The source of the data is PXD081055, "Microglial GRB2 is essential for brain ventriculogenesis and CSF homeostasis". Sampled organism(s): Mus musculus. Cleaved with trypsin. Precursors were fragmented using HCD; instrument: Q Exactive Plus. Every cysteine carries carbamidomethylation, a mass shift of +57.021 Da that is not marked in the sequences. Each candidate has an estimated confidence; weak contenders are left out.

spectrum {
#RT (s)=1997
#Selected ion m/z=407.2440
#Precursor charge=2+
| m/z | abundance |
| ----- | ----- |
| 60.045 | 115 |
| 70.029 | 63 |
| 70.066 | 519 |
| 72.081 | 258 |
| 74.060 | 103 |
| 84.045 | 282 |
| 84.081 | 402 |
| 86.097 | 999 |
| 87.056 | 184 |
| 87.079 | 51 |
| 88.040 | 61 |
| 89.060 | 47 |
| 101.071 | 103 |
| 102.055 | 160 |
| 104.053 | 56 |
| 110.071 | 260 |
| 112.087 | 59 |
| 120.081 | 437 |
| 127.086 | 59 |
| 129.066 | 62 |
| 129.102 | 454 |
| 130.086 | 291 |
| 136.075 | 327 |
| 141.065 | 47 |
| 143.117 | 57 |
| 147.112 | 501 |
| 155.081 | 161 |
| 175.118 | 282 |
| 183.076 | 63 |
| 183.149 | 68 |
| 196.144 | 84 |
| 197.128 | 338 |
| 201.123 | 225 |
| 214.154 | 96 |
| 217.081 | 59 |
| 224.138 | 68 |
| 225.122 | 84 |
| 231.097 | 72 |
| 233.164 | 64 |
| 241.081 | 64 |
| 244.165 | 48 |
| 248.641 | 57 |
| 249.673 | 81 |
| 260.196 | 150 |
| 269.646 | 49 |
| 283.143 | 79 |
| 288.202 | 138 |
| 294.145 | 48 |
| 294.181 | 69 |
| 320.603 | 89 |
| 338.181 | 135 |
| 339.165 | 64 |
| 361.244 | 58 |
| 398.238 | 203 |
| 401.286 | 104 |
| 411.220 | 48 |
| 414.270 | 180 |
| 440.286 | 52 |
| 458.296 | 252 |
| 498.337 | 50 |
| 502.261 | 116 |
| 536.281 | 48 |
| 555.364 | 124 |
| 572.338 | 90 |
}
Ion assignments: y1 (147.112), y2 (260.196), y3 (361.244), y4 (458.296), y5 (572.338), y1-H2O (129.102), y1-NH3 (130.086), y4-H2O (440.286), b2-H2O (224.138), b2-NH3 (225.122), b3-H2O (338.181), b3-NH3 (339.165), b5-H2O (536.281), a1 (101.071), a2 (214.154), p-H2O^2 (398.238), imm P (70.066), imm T (74.060), imm Q-NH3 (84.045), imm K-NH3 (84.081), imm L/I (86.097), imm N (87.056)
Shortlist:
#1 QLNPTLK (0.99)
Calculated mass: 812.4756 Da; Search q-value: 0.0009; Protein match: Inactive phospholipase C-like protein 1 (Plcl1, Q3USB7); Organism: Mus musculus